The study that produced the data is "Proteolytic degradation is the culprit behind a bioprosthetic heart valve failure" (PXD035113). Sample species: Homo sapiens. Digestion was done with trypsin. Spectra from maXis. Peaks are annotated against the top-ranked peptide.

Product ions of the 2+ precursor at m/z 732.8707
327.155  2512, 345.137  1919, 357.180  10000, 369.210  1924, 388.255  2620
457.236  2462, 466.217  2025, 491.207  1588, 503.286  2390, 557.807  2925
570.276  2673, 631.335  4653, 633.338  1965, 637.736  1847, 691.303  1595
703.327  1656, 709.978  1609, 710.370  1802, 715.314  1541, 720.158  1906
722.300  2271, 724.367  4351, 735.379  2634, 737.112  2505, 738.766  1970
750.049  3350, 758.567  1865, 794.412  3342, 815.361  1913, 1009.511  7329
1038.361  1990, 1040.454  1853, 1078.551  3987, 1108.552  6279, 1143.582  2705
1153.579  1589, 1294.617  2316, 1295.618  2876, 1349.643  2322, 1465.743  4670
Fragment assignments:
- y3+ +LQK, 388.255
- y4+ +D, 503.286
- y6+ +AG, 631.335
- y7+ +Y, 794.412
- y9+ +NT, 1009.511
- y10+ +V, 1108.552
- y12+ +GE, 1294.617
- b3+ +(cam)-LGE, 357.180
- precursor-NH3++, 724.367
- y12+ M+1, 1295.618
Proposed peptide: (cam)-LGEVNTYAGDLQK (70%)